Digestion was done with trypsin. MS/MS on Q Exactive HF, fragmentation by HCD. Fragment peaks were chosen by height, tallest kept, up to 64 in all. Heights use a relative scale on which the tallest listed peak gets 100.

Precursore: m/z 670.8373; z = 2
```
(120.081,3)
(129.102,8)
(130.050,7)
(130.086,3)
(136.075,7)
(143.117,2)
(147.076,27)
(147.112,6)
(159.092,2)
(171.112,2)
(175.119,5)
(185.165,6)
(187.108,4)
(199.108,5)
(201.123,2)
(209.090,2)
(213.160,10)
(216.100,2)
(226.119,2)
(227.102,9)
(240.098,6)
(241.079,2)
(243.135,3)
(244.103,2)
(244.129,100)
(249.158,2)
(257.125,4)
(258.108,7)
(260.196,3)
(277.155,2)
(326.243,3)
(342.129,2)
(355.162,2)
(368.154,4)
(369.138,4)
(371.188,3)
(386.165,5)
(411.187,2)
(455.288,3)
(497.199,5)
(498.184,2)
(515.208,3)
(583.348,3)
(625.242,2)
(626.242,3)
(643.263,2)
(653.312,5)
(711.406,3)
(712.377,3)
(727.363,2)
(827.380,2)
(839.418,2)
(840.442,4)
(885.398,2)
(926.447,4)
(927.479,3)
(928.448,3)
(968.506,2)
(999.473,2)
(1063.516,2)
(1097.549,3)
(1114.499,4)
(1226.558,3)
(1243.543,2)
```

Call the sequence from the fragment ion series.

The precursor m/z of 670.8373 at charge 2+ translates to a neutral mass of 1339.660 Da.

We read the b series from the N-terminus, starting from a proton (1.007):
b2 213.160: +212.153 = a gap, perhaps L/I + V
b3 326.243: +113.083 = L/I
b4 455.288: +129.045 = E
b5 583.348: +128.060 = Q
b6 711.406: +128.058 = Q
b7 840.442: +129.036 = E
b8 968.506: +128.064 = Q
b9 1097.549: +129.043 = E
Last b ion to whole peptide (MH+, less water): 225.11 = a gap, perhaps P + Q

So far the sequence reads [212.153 Da]LEQQEQE[225.11 Da], with masses in place of the unread parts. Any L could be I.

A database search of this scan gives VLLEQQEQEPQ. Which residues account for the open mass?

VL accounts for the 212.153 gap (calc. 212.152).
PQ accounts for the 225.11 gap (calc. 225.111).
Peptide mass: 1339.662 Da (calculated).

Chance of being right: 99%
Peaks accounted for: 130.050 -> y1-NH3, 147.076 -> y1, 185.165 -> a2, 213.160 -> b2, 226.119 -> y2-H2O, 227.102 -> y2-NH3, 240.098 -> internal-EQ-H2O, 243.135 -> internal-LE, 244.129 -> y2, 257.125 -> internal-QQ, 258.108 -> internal-EQ, 326.243 -> b3, 355.162 -> y3-H2O, 368.154 -> internal-EQQ-H2O, 386.165 -> internal-EQQ, 455.288 -> b4, 515.208 -> internal-EQQE, 583.348 -> b5, 711.406 -> b6, 840.442 -> b7, 968.506 -> b8, 1097.549 -> b9